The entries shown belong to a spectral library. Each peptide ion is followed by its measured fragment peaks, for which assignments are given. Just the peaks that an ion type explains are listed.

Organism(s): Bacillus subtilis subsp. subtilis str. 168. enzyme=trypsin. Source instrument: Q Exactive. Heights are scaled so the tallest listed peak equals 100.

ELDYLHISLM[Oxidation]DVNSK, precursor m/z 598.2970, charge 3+
102.056 21 a1
110.072 50 imm H
129.102 35 y1-H2O
130.087 20 y1-NH3
136.076 100 imm Y
147.113 34 y1
215.140 24 a2
216.139 6 y2-H2O
225.123 14 b2-H2O
234.146 9 y2
243.135 10 b2
331.161 5 y3-NH3
348.189 10 y3
364.236 5 internal LHI
414.214 7 internal YLH
447.254 6 y4
529.242 10 internal DYLH
548.297 8 y10-CH4SO++
562.281 11 y5
580.300 6 y10++
645.324 5 y6-CH4SO
753.358 5 b6-H2O
909.432 9 y8
958.520 13 y9-CH4SO
1022.513 6 y9
Est. probability: 0.99

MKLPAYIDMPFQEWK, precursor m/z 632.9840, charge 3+
102.055 7 imm E
104.053 49 imm M
120.081 45 imm F
129.102 68 y1-H2O
130.087 12 y1-NH3
136.076 85 imm Y
141.103 9 internal PA-CO
147.113 22 y1
159.092 9 imm W
169.098 15 internal PA
217.135 14 internal PF-CO
229.119 12 internal ID
245.129 13 internal PF
249.160 10 internal YI-CO
258.109 12 internal QE
260.144 8 b2
277.156 5 internal YI
332.162 15 internal PAY
333.192 19 y2
392.182 9 internal YID
417.711 18 y6++
444.224 8 y3-H2O
445.244 12 internal LPAY
462.235 11 y3
502.231 38 internal PFQE
541.319 8 b5
560.272 26 internal PAYID
590.295 14 y4
704.381 33 b6
737.362 23 y5
834.415 100 y6
965.457 8 y7
1080.490 15 y8
Est. probability: 0.99

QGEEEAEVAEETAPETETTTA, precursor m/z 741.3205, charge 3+
102.056 64 imm E
169.061 13 b2-NH3
173.093 31 y2-H2O
186.088 29 b2
191.103 100 y2
298.105 17 b3-NH3
300.154 19 internal AEV
310.140 35 internal PET-H2O
328.150 38 internal PET
330.130 22 internal EEA
429.198 12 internal EAEV
444.173 13 b4
457.194 43 internal PETE
556.189 16 b5-NH3
558.240 29 internal PETET
573.217 10 b5
627.227 16 b6-NH3
644.255 12 b6
755.285 14 b7-H2O
756.273 26 b7-NH3
773.296 72 b7
849.386 32 y8
854.352 13 b8-H2O
872.363 68 b8
943.402 38 b9
1072.444 21 b10
Est. probability: 0.99